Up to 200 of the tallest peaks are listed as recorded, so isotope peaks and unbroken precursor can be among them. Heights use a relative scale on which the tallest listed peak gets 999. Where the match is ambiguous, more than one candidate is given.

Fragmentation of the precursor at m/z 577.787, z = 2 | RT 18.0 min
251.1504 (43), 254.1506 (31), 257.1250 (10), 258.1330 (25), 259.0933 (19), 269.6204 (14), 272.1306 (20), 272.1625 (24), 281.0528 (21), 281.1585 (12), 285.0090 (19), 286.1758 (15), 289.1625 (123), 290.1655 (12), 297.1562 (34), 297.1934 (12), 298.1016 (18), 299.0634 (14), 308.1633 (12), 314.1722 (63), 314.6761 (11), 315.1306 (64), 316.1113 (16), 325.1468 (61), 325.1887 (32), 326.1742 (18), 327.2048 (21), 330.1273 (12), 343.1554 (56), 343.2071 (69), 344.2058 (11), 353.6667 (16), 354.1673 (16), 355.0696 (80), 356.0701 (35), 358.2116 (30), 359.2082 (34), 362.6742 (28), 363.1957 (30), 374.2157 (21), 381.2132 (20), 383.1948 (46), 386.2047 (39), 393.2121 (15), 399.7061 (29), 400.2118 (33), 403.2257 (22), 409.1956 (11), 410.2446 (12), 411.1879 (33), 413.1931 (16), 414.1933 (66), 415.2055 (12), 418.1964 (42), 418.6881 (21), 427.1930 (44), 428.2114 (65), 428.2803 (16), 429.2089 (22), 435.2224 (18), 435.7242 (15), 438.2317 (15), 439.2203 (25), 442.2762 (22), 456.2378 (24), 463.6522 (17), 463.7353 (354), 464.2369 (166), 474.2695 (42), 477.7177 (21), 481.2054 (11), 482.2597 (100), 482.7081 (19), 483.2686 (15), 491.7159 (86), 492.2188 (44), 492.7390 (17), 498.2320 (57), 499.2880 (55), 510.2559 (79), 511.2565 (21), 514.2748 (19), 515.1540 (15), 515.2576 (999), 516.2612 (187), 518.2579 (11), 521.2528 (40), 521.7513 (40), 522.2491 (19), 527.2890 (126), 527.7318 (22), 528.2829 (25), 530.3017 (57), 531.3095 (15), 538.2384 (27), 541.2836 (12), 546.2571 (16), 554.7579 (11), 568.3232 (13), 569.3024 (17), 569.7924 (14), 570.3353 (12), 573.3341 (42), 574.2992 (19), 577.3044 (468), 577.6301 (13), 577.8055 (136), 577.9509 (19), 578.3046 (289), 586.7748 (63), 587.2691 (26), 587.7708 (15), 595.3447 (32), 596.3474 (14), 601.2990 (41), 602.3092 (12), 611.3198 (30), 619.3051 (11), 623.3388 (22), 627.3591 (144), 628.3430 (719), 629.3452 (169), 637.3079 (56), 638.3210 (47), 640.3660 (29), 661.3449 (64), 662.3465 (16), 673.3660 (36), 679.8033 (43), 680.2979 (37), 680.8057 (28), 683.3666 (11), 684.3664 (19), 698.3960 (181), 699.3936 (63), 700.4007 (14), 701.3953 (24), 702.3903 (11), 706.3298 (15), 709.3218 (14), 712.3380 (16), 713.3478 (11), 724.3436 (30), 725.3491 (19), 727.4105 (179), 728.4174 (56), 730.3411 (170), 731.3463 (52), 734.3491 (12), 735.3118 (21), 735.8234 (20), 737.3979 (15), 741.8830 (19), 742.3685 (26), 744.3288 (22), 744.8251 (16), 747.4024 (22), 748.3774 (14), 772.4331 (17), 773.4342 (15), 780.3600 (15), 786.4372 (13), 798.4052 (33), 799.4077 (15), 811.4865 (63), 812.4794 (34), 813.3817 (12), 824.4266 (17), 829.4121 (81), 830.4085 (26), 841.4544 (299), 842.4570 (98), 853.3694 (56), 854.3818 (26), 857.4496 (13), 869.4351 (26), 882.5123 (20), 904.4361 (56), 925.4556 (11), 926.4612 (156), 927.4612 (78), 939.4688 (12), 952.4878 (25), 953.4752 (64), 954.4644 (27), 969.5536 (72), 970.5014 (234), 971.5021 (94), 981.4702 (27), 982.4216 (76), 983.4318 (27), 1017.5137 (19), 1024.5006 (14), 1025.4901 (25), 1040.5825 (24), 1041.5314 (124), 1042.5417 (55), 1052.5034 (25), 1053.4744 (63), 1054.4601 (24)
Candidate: EVPVEGYYAK, 90%
Modified residues: none; Bonds covered: 5 of 9; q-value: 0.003; Source protein: Polyketide synthase (MXAN_4292, Q1D4F6); Residues the ladder does not order: E1-V2, G6-Y7, Y8-K10
Marked peaks:
* 308.1633 = b3-H2O
* 326.1742 = b3
* 381.2132 = y3
* 415.2055 = y7++
* 463.7353 = y8++
* 464.2369 = y8++ M+1
* 601.2990 = y5
* 712.3380 = y6-H2O
* 713.3478 = y6-H2O M+1
* 730.3411 = y6
* 731.3463 = y6 M+1
* 829.4121 = y7
* 830.4085 = y7 M+1
* 926.4612 = y8
* 927.4612 = y8 M+1
Probably mixed in: LAENVLPENR [z=2] - y2 289.1625, b3 314.1722, b4 428.2114, y4 515.2576, y5 628.3430, b6 640.3660, y6 727.4105, y7 841.4544, y8 970.5014, y9 1041.5314

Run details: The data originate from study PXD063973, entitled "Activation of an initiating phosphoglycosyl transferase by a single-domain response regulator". The origin of the sample is Myxococcus xanthus DK 1622. Conditions of this sample: strain: DK1622 background; material: cells. Peptides were produced with trypsin as the protease. Fragmentation was carried out by HCD, with Orbitrap Exploris 480 as the instrument.